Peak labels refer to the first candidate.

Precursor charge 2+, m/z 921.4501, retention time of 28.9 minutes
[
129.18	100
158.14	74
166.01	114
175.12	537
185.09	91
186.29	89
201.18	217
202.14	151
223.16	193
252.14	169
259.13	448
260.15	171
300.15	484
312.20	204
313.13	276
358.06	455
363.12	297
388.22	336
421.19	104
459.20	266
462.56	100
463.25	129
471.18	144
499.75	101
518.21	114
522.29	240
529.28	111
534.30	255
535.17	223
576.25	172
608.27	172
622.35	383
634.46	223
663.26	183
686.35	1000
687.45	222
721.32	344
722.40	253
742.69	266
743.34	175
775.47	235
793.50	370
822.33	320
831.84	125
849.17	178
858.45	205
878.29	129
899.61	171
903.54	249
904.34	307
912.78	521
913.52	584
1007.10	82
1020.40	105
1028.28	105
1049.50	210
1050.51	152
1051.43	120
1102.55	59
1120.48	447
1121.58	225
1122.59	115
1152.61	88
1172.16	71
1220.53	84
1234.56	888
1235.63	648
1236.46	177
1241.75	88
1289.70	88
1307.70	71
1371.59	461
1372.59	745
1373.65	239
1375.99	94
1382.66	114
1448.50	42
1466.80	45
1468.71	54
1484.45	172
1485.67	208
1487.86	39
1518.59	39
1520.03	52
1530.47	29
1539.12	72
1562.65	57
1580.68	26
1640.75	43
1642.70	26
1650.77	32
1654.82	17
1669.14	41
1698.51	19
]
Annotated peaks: y1-NH3 158.14 | y1 175.12 | b2-NH3 185.09 | b3 259.13 | b4 358.06 | y3 421.19 | b5 471.18 | y4-NH3 518.21 | y4 535.17 | b6 608.27 | y12^2+ 686.35 | y6 721.32 | y13^2+ 743.34 | b8-H2O 775.47 | b8 793.50 | y7 822.33 | prec-H2O^2+ 912.78 | b10 1020.40 | y9 1049.50 | y9 M+1 1050.51 | y10-H2O 1102.55 | y10 1120.48 | b11 1121.58 | b11 M+1 1122.59 | y11 1234.56 | y11 M+1 1235.63 | b13-H2O 1289.70 | b13 1307.70 | y12 1371.59 | y13-H2O 1466.80 | y15 1640.75 | b16-NH3 1650.77
Plausible peptides:
- SNGVIHNANITSVNMDR (prob. 99%)
Mods: none
Molecular formula: C74H124N26O27S
Calculated mass: 1840.8850 Da
Intensity explained: 46%
Cleavages seen: 12 of 16
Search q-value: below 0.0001
Precursor neutral mass: 1840.886 Da
Residues whose order the peaks leave open: S1-N2, N9-I10, S12-V13, M15-D16

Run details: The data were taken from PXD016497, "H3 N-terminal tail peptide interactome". The sample analysed here came from Xenopus laevis. The sample: material: egg extract; extract: biotinylated H3.3 N-terminal tail peptide pull-down, streptavidin beads. Digestion of the proteins employed trypsin. Fragmentation was carried out by HCD, with Orbitrap Fusion as the instrument. MS2 resolution: low (0.5 m/z tolerance).